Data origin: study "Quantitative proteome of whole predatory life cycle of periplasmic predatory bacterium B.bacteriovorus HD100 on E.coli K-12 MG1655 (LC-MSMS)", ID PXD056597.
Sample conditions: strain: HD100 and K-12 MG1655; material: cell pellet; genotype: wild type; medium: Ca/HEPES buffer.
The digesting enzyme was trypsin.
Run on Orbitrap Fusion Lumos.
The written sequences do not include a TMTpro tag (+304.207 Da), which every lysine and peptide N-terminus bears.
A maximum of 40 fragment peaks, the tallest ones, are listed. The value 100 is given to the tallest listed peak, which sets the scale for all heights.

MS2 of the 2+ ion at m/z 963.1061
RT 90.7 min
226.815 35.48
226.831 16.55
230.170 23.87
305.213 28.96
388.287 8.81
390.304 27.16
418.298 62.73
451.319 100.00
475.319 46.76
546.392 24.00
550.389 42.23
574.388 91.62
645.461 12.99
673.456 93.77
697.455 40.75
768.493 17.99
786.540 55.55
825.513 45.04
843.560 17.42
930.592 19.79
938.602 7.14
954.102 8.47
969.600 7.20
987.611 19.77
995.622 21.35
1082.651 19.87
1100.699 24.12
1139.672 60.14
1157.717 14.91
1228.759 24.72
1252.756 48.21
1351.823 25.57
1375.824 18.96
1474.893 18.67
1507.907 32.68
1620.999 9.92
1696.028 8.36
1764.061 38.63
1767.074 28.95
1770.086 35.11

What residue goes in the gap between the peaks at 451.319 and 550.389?
Gap of 99.070 observed, consistent with residue mass 99.068 for valine (V).

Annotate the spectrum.
305.213 is cleaved tag; 390.304 is a1+; 418.298 is b1+; 451.319 is y1+; 475.319 is b2+; 546.392 is a3+; 550.389 is y2+; 574.388 is b3+; 645.461 is a4+; 673.456 is b4+; 697.455 is y3+; 768.493 is y4+; 786.540 is b5+; 825.513 is y5+; 843.560 is b6+; 930.592 is b7+; 938.602 is y6+; 954.102 is precursor-H2O++; 969.600 is b8-H2O+; 987.611 is b8+; 995.622 is y7+; 1082.651 is y8+; 1100.699 is b9+; 1139.672 is y9+; 1157.717 is b10+; 1228.759 is b11+; 1252.756 is y10+; 1351.823 is y11+; 1375.824 is b12+; 1474.893 is b13+; 1507.907 is y13+

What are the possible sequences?
#1 IGVVLGSGLGAFVK	0.99

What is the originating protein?
Purine nucleoside phosphorylase (B9G79_00440, A0A1Z3N3T5), residues 23 to 36; the same sequence is also encoded elsewhere (other genes: 1).

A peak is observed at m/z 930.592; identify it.
m/z 930.592 is assigned as b7+, that is, the first 7 residues (IGVVLGS), charge 1+.

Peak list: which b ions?
b1, b2, b3, b4, b5, b6, b7, b8, b9, b10, b11, b12 and b13.